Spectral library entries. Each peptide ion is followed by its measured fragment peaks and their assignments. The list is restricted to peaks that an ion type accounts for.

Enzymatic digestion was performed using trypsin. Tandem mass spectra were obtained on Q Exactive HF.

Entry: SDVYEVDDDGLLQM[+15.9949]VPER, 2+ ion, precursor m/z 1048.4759
```
(175.118, 15) "y1"
(293.111, 22) "internal-YE"
(302.132, 43) "b3"
(392.179, 10) "internal-VYE"
(401.212, 100) "y3"
(465.195, 5) "b4"
(500.280, 16) "y4"
(566.245, 2) "a5"
(576.227, 5) "b5-H2O"
(594.237, 27) "b5"
(647.312, 14) "y5"
(775.370, 15) "y6"
(888.457, 21) "y7"
(1058.561, 9) "y9"
(1173.591, 3) "y10"
(1339.643, 9) "y12-CH4SO"
(1403.639, 22) "y12"
(1404.641, 26) "y12 iso1"
(1502.707, 9) "y13"
(1503.709, 9) "y13 iso1"
```
Estimated confidence: almost certain

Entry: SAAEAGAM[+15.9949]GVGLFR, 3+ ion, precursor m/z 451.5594
```
(159.075, 35) "b2"
(173.091, 10) "internal-AE-CO"
(175.118, 17) "y1"
(201.086, 14) "internal-AE"
(230.112, 6) "b3"
(272.121, 3) "internal-AAE"
(305.159, 6) "y2-NH3"
(322.185, 6) "y2"
(435.270, 3) "y3"
(469.201, 2) "b6-H2O"
(487.213, 1) "b6"
(492.290, 100) "y4"
(540.238, 3) "b7-H2O"
(558.247, 8) "b7"
(591.358, 8) "y5"
(648.379, 52) "y6"
(731.412, 6) "y7-CH4SO"
(795.412, 3) "y7"
(859.473, 2) "y9-CH4SO"
(923.469, 1) "y9"
(930.507, 3) "y10-CH4SO"
```
Estimated confidence: almost certain

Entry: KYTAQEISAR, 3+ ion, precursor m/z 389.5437
```
(158.092, 10) "y1-NH3"
(159.076, 2) "internal-SA"
(175.118, 29) "y1"
(229.128, 1) "y2-NH3"
(246.155, 10) "y2"
(292.164, 5) "b2"
(316.161, 4) "y3-NH3"
(333.186, 100) "y3"
(393.212, 6) "b3"
(446.236, 1) "b4-H2O"
(446.270, 42) "y4"
(464.249, 18) "b4"
(557.306, 4) "y5-H2O"
(575.313, 25) "y5"
(592.305, 5) "b5"
(704.321, 4) "b6-NH3"
(721.348, 13) "b6"
```
Estimated confidence: almost certain